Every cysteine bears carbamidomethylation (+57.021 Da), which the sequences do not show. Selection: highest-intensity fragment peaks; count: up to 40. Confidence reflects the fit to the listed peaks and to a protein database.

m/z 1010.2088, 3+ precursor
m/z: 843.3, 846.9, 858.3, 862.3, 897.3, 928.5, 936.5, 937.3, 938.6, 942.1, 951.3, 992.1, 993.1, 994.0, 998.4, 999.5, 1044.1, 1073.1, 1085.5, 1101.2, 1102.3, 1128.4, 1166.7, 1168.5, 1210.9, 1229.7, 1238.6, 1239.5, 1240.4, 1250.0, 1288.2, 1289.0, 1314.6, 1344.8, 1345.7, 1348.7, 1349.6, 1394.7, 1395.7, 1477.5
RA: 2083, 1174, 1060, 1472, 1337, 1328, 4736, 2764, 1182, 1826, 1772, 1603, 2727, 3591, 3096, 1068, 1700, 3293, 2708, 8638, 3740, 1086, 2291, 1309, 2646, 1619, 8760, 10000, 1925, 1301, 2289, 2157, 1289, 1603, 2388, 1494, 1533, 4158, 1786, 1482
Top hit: QIVLVGSMGGTNPNHPLNALGN(deam)GNILIWK (confidence 0.75)
Measured neutral mass: 3027.605 Da
Peaks accounted for:
843.3: y7
1128.4: y10
936.5: y17++
994.0: y18++
1044.1: y19++
1101.2: y21++
1166.7: y22++
1238.6: y24++
1288.2: y25++
1344.8: y26++
1394.7: y27++
951.3: b19++
1348.7: b27++
942.1: b19-H2O++

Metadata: Proteolysis: trypsin. The technique used to fragment the peptides was CID. Fragment masses are of low resolution, good to about 0.5 m/z.